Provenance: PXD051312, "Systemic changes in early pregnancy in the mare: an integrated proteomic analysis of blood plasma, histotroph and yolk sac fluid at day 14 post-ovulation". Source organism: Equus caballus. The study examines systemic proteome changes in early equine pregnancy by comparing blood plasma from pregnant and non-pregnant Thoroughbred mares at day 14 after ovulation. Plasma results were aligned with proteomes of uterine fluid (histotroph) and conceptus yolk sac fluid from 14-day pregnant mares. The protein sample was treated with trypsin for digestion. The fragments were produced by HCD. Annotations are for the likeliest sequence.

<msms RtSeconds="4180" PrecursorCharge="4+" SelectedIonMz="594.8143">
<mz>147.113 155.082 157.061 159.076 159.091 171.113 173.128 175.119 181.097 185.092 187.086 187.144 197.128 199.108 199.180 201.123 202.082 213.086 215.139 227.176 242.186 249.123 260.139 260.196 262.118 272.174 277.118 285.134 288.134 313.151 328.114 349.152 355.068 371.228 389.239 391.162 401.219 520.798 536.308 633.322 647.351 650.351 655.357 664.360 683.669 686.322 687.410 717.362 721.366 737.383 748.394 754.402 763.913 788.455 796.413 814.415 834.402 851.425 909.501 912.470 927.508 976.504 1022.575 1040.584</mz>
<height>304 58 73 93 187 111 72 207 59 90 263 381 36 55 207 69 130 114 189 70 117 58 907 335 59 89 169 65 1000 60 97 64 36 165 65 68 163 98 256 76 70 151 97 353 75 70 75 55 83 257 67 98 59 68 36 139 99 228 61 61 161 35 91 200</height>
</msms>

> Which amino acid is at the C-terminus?
K, that is, lysine.

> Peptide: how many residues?
Peptide length = 20 residues.

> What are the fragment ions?
y1+ = 147.113 | y2+ = 260.196 | y3+ = 389.239 | y4+ = 536.308 | y5+ = 650.351 | y6+ = 737.383 | y7+ = 851.425 | b2+ = 288.134 | b3+ = 401.219 | b11++ = 664.360 | y2-H2O+ = 242.186 | y3-H2O+ = 371.228 | y5-NH3+ = 633.322 | y7-NH3+ = 834.402 | b11-H2O++ = 655.357 | b13-H2O++ = 754.402 | a2+ = 260.139 | internal PT-CO = 171.113 | internal PT-H2O = 181.097 | internal SP = 185.092 | internal PT = 199.108 | internal IL-CO = 199.180 | internal NS = 202.082 | internal IL = 227.176 | internal FE-CO = 249.123 | internal NF = 262.118 | internal FE = 277.118 | internal HF = 285.134 | internal PTN = 313.151 | internal SNF = 349.152 | internal NFE = 391.162 | imm(W) = 159.091

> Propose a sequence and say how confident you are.
TWILKKHFEGSPTNSNFELK - confident